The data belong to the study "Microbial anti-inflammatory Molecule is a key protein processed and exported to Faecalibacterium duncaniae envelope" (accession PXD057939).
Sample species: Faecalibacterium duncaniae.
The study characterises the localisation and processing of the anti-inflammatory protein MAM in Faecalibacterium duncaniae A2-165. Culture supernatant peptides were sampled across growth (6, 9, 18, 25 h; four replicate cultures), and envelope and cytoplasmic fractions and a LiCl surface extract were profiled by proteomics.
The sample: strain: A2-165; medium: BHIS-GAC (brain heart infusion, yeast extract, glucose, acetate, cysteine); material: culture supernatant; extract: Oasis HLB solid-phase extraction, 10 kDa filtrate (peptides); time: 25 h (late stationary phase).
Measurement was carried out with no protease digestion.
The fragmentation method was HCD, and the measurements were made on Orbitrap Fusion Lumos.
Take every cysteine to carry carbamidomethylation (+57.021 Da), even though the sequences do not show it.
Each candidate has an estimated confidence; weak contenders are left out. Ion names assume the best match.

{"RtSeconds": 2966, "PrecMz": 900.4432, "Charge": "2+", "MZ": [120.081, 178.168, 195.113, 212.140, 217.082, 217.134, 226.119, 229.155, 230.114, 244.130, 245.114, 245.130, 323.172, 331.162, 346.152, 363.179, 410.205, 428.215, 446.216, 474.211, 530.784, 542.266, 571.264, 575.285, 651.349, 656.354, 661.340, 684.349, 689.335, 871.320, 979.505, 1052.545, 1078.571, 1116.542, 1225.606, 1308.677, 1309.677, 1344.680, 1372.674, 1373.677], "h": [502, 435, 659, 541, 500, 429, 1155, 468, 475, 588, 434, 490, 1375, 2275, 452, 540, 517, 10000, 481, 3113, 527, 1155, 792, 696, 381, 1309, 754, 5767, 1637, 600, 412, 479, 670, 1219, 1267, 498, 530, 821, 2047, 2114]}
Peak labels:
y3: 331.16
y4: 428.22
y5: 575.29
y10: 1116.54
b3: 346.15
b4: 474.21
b5: 571.26
b6: 684.35
b9: 979.51
b10: 1078.57
b11: 1225.61
b12: 1372.67
y2-NH3: 217.08
y4-H2O: 410.21
y10-CH4SO: 1052.55
y12-H2O: 1308.68
b10-H2O++: 530.78
a4: 446.22
a6: 656.35
a12: 1344.68
internal PP: 195.11
internal FP-CO: 217.13
internal QP: 226.12
internal FP: 245.13
internal PPQ: 323.17
internal PHQ: 363.18
internal PPTVM[Oxidation]: 542.27
internal PPTVM[Oxidation]F: 689.34
imm. F: 120.08
y12-H2O M+1: 1309.68
b12 M+1: 1373.68
Possible peptides:
1. [Gln->pyro-Glu]-QPHQPLPPTVM[Oxidation]FPPQS (prob. 0.99)
Formula: C83H122N20O23S
Theoretical neutral mass: 1798.8712 Da
Precursor mass error: +0.3 ppm
Matched intensity: 90%
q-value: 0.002
Protein: Beta-casein (CSN2, P02666)
Residues: 161-176
Taxon: Bos taurus
Stretches of unproven order: Q1-H3, P7-T9, P14-S16